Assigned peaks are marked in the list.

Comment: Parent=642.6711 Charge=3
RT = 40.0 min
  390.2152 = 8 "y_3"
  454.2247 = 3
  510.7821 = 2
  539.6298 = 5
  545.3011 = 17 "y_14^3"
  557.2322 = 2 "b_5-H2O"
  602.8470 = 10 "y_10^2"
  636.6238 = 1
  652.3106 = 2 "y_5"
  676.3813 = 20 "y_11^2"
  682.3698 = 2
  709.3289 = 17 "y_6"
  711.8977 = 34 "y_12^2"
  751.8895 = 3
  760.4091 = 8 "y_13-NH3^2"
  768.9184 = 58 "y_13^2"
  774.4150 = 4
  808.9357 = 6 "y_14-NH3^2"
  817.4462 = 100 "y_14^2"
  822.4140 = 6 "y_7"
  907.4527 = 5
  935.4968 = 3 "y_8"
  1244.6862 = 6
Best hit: EYPNAFIRIIGFDNTR
Probability: 99%
Also possible: n/a
Formula: C88H132N24O25
Theoretical neutral mass: 1924.9795 Da
Precursor error: +6.2 ppm
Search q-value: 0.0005
From protein: Ribulose bisphosphate carboxylase small subunit 1A, chloroplastic (RBCS-1A, P10795)
Protein positions: 148-163
Organism: Arabidopsis thaliana

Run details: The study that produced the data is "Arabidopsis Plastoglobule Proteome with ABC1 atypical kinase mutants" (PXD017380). Organism: Arabidopsis thaliana. The sample: strain: Col-0; time: 2.5 weeks growth; medium: soil, 16 hour photoperiod. Proteolysis was carried out with trypsin. The mass spectrometer was Q Exactive.